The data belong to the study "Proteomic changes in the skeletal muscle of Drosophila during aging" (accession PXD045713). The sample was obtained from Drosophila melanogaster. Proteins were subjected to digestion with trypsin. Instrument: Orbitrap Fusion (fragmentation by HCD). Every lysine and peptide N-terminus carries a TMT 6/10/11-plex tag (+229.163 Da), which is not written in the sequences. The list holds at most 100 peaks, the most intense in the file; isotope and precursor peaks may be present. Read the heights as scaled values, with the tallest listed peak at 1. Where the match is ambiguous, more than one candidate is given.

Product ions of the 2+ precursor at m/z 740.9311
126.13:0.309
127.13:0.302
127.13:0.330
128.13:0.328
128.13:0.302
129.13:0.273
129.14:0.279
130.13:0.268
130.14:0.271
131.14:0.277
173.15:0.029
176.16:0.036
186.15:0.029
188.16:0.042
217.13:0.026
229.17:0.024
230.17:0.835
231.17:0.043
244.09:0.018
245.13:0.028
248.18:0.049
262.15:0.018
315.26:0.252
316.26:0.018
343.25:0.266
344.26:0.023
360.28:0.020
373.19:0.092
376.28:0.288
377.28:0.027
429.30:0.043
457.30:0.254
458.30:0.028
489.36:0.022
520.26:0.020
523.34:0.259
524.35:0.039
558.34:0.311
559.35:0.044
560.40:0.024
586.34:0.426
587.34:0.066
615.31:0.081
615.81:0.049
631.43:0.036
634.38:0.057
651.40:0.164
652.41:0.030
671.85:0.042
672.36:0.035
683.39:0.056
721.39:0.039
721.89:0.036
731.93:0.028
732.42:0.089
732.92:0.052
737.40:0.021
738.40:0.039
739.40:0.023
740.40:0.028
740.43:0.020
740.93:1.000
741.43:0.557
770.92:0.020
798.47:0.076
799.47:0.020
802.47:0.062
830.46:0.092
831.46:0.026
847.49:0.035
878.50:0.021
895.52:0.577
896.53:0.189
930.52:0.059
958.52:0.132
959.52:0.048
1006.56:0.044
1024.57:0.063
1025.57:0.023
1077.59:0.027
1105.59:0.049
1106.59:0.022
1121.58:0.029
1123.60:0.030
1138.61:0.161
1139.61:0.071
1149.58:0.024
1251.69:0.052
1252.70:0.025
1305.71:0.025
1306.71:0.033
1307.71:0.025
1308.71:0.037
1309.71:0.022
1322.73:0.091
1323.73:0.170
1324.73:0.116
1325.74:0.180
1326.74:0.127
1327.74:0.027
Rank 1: INEPFQFK, 0.99
Error: -1.0 ppm; Intensity explained: 85%; Backbone bonds with an ion: 7 of 7; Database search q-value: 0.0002; Taxon: Drosophila melanogaster; Precursor neutral mass: 1479.848 Da
What each peak is: 126.13 = reporter ion, 127.13 = reporter ion, 127.13 = reporter ion, 128.13 = reporter ion, 128.13 = reporter ion, 129.13 = reporter ion, 129.14 = reporter ion, 130.13 = reporter ion, 130.14 = reporter ion, 131.14 = reporter ion, 217.13 = int. PF-CO, 230.17 = whole tag, 231.17 = whole tag isotope, 244.09 = int. NE, 245.13 = int. PF, 315.26 = a1, 316.26 = a1 isotope, 343.25 = b1, 344.26 = b1 isotope, 373.19 = int. PFQ, 376.28 = y1, 377.28 = y1 isotope, 429.30 = a2, 457.30 = b2, 458.30 = b2 isotope, 520.26 = int. PFQF, 523.34 = y2, 524.35 = y2 isotope, 558.34 = a3, 559.35 = a3 isotope, 586.34 = b3, 587.34 = b3 isotope, 634.38 = y3-NH3, 651.40 = y3, 652.41 = y3 isotope, 683.39 = b4, 731.93 = prec-H2O(2+), 732.42 = prec-NH3(2+), 732.92 = prec-NH3(2+) isotope, 740.93 = prec(2+), 741.43 = prec(2+) isotope, 798.47 = y4, 799.47 = y4 isotope, 802.47 = a5, 830.46 = b5, 831.46 = b5 isotope, 878.50 = y5-NH3, 895.52 = y5, 896.53 = y5 isotope, 930.52 = a6, 958.52 = b6, 959.52 = b6 isotope, 1006.56 = y6-H2O, 1024.57 = y6, 1025.57 = y6 isotope, 1077.59 = a7, 1105.59 = b7, 1106.59 = b7 isotope, 1121.58 = y7-NH3, 1138.61 = y7, 1139.61 = y7 isotope